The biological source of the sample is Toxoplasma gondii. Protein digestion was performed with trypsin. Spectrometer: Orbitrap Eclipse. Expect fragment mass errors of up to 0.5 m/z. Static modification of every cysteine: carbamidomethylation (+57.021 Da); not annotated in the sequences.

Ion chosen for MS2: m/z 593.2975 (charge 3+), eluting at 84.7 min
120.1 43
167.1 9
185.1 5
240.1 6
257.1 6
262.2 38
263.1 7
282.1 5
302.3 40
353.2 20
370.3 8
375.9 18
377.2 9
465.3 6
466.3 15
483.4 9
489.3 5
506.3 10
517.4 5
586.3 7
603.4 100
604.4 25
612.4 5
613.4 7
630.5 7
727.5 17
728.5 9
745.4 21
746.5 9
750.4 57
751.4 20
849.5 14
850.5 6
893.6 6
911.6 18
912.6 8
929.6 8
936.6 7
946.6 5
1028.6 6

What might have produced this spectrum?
{"QQLLFDPSVFPEDSR": "very strong, 99%"}

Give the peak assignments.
{"imm F": 120.1, "b2-NH3+": 240.1, "b2+": 257.1, "y2+": 262.2, "y5++": 302.3, "b3-NH3+": 353.2, "b3+": 370.3, "y6++": 375.9, "y3+": 377.2, "b4-NH3+": 466.3, "b4+": 483.4, "y4-NH3+": 489.3, "y4+": 506.3, "y9++": 517.4, "y5-NH3+": 586.3, "y5+": 603.4, "y5+ isotope": 604.4, "b5-H2O+": 612.4, "b5-NH3+": 613.4, "b5+": 630.5, "b6-H2O+": 727.5, "b6-H2O+ isotope": 728.5, "b6+": 745.4, "b6+ isotope": 746.5, "y6+": 750.4, "y6+ isotope": 751.4, "y7+": 849.5, "y7+ isotope": 850.5, "b8-H2O+": 911.6, "b8-H2O+ isotope": 912.6, "b8+": 929.6, "y8+": 936.6, "b9+": 1028.6}

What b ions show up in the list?
b2, b3, b4, b5, b6, b8 and b9.

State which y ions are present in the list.
y2, y3, y4, y5, y6, y7, y8 and y9.

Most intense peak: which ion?
m/z 603.4 is due to y5+, that is, the last 5 residues (PEDSR), charge 1+.

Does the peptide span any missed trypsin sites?
There are none.